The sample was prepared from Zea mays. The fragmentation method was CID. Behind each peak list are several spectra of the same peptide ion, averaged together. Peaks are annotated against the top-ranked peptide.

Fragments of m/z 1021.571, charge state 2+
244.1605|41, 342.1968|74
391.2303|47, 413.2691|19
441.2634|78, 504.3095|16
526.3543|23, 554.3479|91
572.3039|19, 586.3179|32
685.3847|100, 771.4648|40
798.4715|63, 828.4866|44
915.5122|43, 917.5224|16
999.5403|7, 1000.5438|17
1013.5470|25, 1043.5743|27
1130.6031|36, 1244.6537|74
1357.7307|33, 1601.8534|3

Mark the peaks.
y_2: 244.1605
y_3: 391.2303
y_4: 504.3095
y_7: 771.4648
y_8: 828.4866
y_9: 915.5122
y_10: 1043.5743
y_11: 1130.6031
y_12: 1244.6537
y_13: 1357.7307
y_15: 1601.8534
b_3: 342.1968
b_4: 441.2634
b_5: 554.3479
b_6: 685.3847
b_7: 798.4715
b_9: 999.5403
a_4: 413.2691
a_5: 526.3543

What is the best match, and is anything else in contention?
1. LVEVLMINSQSGPGLLFPK, 0.99

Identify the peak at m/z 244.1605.
Assignment for m/z 244.1605: y_2, i.e. the last 2 residues (PK), charge 1+.